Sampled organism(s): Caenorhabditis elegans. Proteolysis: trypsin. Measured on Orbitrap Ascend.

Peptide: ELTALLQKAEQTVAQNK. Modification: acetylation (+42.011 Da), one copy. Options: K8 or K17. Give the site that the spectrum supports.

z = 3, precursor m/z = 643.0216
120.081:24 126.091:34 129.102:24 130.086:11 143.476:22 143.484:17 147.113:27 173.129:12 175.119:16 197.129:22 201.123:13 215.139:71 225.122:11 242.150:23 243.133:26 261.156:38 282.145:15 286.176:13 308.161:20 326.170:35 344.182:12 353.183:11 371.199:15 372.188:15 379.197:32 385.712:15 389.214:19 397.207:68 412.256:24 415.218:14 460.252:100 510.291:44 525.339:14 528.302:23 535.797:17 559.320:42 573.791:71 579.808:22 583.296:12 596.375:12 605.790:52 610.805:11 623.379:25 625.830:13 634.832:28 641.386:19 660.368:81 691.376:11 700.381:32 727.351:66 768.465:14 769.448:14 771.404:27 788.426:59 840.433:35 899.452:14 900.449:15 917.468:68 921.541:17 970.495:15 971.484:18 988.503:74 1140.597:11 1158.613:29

The peptide is ELTALLQK[Acetyl]AEQTVAQNK, with the modification on K8. Take y4 at 460.252, y6 at 660.368 and y9 at 988.503: this evidence fits K8 and not K17.

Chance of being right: 90%
Peaks accounted for:
147.113,y1
261.156,y2
389.214,y3
460.252,y4
559.320,y5
660.368,y6
788.426,y7
917.468,y8
988.503,y9
1158.613,y10
579.808,y10++
700.381,y12++
243.133,b2
344.182,b3
415.218,b4
528.302,b5
641.386,b6
769.448,b7
129.102,y1-H2O
130.086,y1-NH3
372.188,y3-NH3
771.404,y7-NH3
385.712,y7-H2O++
899.452,y8-H2O
900.449,y8-NH3
970.495,y9-H2O
971.484,y9-NH3
1140.597,y10-H2O
634.832,y11-H2O++
691.376,y12-H2O++
225.122,b2-H2O
326.170,b3-H2O
397.207,b4-H2O
510.291,b5-H2O
623.379,b6-H2O
921.541,b8-H2O
625.830,b11-NH3++
215.139,a2
173.129,TV-CO internal
201.123,TV internal
242.150,LQ internal
286.176,LTA internal
412.256,LQK[Acetyl] internal
525.339,LLQK[Acetyl] internal
126.091,K(ac)-NH3 immonium